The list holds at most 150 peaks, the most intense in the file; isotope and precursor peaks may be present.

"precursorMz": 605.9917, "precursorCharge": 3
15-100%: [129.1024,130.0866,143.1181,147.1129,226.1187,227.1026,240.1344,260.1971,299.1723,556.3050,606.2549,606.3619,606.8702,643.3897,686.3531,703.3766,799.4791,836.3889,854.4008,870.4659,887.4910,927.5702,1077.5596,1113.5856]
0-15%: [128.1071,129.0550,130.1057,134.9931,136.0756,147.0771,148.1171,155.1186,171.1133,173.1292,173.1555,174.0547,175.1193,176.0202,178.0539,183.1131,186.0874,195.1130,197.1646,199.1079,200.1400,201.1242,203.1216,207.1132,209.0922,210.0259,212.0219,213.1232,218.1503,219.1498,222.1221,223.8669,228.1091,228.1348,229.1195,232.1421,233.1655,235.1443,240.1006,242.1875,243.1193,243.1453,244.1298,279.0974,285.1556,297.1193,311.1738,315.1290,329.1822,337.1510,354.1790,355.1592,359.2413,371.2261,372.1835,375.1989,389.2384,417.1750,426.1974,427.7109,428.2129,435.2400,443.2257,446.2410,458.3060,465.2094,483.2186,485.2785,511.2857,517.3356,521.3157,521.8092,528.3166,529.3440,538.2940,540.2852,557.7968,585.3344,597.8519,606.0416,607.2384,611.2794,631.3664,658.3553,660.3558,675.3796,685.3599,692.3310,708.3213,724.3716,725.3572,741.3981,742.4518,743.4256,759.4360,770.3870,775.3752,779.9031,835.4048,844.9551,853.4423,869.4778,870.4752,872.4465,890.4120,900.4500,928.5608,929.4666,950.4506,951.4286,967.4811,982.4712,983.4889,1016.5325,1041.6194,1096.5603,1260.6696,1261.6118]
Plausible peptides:
#1 KEANLFPEQQNKEIK 99%
PTMs: none | Elemental formula: C80H130N22O26 | Calculated mass: 1814.9527 Da | Matched intensity: 52% | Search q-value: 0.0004 | Taxon: Saccharomyces cerevisiae
Peak labels: 147.11 y1, 260.20 y2, 389.24 y3, 517.34 y4, 631.37 y5, 759.44 y6, 887.49 y7, 1016.53 y8, 1113.59 y9, 1260.67 y10, 779.90 y13(2+), 329.18 b3, 443.23 b4, 556.31 b5, 703.38 b6, 929.47 b8, 129.10 y1-18, 130.09 y1-17, 242.19 y2-18, 371.23 y3-18, 869.48 y7-18, 870.47 y7-17, 435.24 y7-18(2+), 1096.56 y9-17, 240.13 b2-18, 311.17 b3-18, 426.20 b4-17, 538.29 b5-18, 685.36 b6-18, 686.35 b6-17, 770.39 b13-17(2+), 528.32 a5, 675.38 a6, 186.09 internal AN, 199.11 internal PE-28, 200.14 internal NL-28, 209.09 internal PE-18, 227.10 internal PE, 228.13 internal NL, 243.15 internal NK, 297.12 internal EAN-18, 299.17 internal ANL, 315.13 internal EAN, 337.15 internal PEQ-18, 355.16 internal PEQ, 428.21 internal EANL, 446.24 internal ANLF, 483.22 internal PEQQ, 725.36 internal PEQQNK, 130.11 y1-18+i, 148.12 y1+i

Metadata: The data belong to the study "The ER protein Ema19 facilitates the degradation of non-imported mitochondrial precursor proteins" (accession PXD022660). Organisms in this study: Chlamydomonas reinhardtii and Saccharomyces cerevisiae. Sample conditions: material: cell lysate; medium: full medium with 2% glucose; extract: GFP-Trap co-immunoprecipitation, on-bead tryptic digest. Enzyme used for proteolysis: trypsin. MS used: Q Exactive HF. Charge deconvolution was applied to those fragments whose charge was readable.